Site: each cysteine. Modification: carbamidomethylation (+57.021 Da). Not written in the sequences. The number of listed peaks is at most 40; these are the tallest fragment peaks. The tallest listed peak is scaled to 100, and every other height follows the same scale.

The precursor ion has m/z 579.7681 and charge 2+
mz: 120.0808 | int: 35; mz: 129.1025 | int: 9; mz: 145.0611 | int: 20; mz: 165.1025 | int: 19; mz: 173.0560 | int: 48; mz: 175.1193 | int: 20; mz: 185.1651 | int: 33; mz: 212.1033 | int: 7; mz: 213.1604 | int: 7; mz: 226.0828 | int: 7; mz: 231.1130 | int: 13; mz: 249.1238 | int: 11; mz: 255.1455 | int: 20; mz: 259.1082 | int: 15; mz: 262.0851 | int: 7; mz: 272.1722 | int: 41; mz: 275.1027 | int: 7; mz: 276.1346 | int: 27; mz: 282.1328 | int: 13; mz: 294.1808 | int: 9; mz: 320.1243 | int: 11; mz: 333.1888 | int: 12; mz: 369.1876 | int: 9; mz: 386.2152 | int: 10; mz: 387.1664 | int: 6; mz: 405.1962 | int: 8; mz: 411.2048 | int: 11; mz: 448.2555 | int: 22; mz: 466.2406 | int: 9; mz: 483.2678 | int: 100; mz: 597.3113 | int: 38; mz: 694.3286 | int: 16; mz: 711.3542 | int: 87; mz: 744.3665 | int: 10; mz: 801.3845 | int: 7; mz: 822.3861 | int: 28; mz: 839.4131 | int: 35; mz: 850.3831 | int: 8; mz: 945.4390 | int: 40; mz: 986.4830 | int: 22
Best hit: [+43.0058]-EFQNNPNPR
Reliability: high
Mods: carbamylation on the N-terminus | Calculated monoisotopic mass: 1157.5214 Da | Mass error: +0.2 ppm | Explained intensity: 68% | Taxon: Homo sapiens | Residues the ladder does not order: none
Marked peaks:
mz: 120.0808 | int: 35 | ion: F immonium; mz: 129.1025 | int: 9 | ion: unknown; mz: 145.0611 | int: 20 | ion: a1; mz: 165.1025 | int: 19 | ion: unknown; mz: 173.0560 | int: 48 | ion: b1; mz: 175.1193 | int: 20 | ion: y1; mz: 185.1651 | int: 33 | ion: unknown; mz: 212.1033 | int: 7 | ion: internal NP; mz: 213.1604 | int: 7 | ion: unknown; mz: 226.0828 | int: 7 | ion: unknown; mz: 231.1130 | int: 13 | ion: unknown; mz: 249.1238 | int: 11 | ion: unknown; mz: 255.1455 | int: 20 | ion: y2-NH3; mz: 259.1082 | int: 15 | ion: unknown; mz: 262.0851 | int: 7 | ion: unknown; mz: 272.1722 | int: 41 | ion: y2; mz: 275.1027 | int: 7 | ion: unknown; mz: 276.1346 | int: 27 | ion: internal FQ; mz: 282.1328 | int: 13 | ion: unknown; mz: 294.1808 | int: 9 | ion: unknown; mz: 320.1243 | int: 11 | ion: b2; mz: 333.1888 | int: 12 | ion: unknown; mz: 369.1876 | int: 9 | ion: y3-NH3; mz: 386.2152 | int: 10 | ion: y3; mz: 387.1664 | int: 6 | ion: unknown; mz: 405.1962 | int: 8 | ion: unknown; mz: 411.2048 | int: 11 | ion: unknown; mz: 448.2555 | int: 22 | ion: unknown; mz: 466.2406 | int: 9 | ion: y4-NH3; mz: 483.2678 | int: 100 | ion: y4; mz: 597.3113 | int: 38 | ion: y5; mz: 694.3286 | int: 16 | ion: y6-NH3; mz: 711.3542 | int: 87 | ion: y6; mz: 744.3665 | int: 10 | ion: unknown; mz: 801.3845 | int: 7 | ion: unknown; mz: 822.3861 | int: 28 | ion: y7-NH3; mz: 839.4131 | int: 35 | ion: y7; mz: 850.3831 | int: 8 | ion: unknown; mz: 945.4390 | int: 40 | ion: unknown; mz: 986.4830 | int: 22 | ion: y8

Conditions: Sample species: Homo sapiens. Sample conditions: clinical group: histologically normal; time: adult; material: monocytes; extract: basic reversed-phase peptide fractionation; method: basic reversed-phase fractionation, LTQ Orbitrap Elite; fraction: 07. The proteins were cleaved with trypsin. The fragmentation method was HCD.